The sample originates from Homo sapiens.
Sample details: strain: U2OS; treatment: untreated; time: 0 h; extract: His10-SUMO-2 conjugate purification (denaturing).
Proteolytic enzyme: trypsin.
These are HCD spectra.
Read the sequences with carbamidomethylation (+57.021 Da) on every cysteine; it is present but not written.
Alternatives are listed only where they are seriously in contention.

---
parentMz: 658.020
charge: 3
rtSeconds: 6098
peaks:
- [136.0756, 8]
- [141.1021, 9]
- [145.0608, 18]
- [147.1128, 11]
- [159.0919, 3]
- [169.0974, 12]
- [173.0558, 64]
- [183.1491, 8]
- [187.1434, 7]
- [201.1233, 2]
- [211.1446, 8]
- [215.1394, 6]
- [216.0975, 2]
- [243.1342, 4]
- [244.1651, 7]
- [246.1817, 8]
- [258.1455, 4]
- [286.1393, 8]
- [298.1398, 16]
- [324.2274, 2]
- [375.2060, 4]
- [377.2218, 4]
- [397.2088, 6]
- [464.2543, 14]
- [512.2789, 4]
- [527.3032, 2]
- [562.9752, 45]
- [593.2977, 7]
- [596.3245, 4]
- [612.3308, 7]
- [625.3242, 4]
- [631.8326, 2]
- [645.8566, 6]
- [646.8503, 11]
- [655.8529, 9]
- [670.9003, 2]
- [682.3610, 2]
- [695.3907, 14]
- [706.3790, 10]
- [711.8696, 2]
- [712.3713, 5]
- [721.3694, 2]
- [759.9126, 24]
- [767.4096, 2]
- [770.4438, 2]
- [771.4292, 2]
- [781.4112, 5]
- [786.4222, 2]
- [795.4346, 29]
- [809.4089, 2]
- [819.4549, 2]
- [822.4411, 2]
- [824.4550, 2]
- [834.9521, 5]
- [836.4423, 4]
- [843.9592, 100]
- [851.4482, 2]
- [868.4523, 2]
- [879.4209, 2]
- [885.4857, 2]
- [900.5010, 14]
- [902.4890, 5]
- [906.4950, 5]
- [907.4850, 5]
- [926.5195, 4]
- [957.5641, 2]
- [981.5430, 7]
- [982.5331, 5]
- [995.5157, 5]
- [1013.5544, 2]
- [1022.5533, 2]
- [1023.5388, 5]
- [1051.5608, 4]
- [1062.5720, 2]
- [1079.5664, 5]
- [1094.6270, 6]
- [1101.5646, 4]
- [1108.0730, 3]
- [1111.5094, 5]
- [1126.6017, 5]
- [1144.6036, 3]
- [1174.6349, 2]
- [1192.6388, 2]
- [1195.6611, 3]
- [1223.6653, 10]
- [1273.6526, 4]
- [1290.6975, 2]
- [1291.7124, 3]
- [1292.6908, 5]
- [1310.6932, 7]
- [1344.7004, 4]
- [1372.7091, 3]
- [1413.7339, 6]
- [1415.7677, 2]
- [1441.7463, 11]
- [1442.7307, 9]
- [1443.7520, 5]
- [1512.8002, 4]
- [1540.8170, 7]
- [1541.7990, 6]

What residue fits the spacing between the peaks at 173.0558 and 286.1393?
They sit 113.0835 apart, and that matches leucine or isoleucine (L/I) (residue mass 113.0841).

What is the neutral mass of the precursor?
1971.038 Da, from (m/z − 1.00728) × 3.

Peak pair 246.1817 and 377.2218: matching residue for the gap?
A residue mass of 131.0405, that of methionine (M), matches the observed gap of 131.0401.

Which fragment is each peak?
141.1021	internal PA-CO
145.0608	a1
147.1128	y1
169.0974	internal PA
173.0558	b1
183.1491	internal LP-CO
201.1233	internal SI
211.1446	internal LP
215.1394	internal LE-CO
243.1342	internal LE
246.1817	y2
258.1455	a2
286.1393	b2
298.1398	internal PAE
377.2218	y3
397.2088	internal PAEV
464.2543	y4
562.9752	y15³⁺
593.2977	y5
596.3245	y10²⁺
625.3242	b11-NH3²⁺
645.8566	y11²⁺
695.3907	y12²⁺
706.3790	y6
759.9126	y13²⁺
781.4112	b7
786.4222	y14-H2O²⁺
795.4346	y14²⁺
819.4549	y7
834.9521	y15-H2O²⁺
843.9592	y15²⁺
900.5010	y16²⁺
906.4950	y8
1290.6975	y11

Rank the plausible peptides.
(+43.01)-ELPAEVVERSILESMVK [confident, 99%]